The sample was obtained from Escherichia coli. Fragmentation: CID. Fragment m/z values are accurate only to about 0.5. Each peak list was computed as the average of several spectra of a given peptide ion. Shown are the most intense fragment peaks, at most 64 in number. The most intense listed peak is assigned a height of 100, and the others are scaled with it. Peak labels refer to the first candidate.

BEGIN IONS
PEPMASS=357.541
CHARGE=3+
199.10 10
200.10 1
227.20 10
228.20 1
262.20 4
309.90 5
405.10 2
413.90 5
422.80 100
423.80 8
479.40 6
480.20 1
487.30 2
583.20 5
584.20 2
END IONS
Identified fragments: 262.20 y2 +DK | 309.90 y5(2+) +LKD | 422.80 y7(2+) +PE | 479.40 y8(2+) +L | 487.30 y4-H2O | 413.90 y7-H2O(2+) | 199.10 a2 | 227.20 b2 or b4(2+)
Proposed peptides:
- ILPELKDDK	near certain
Mods: none
Chemical formula: C48H83N11O16
Monoisotopic mass: 1069.6019 Da
Explained intensity: 88%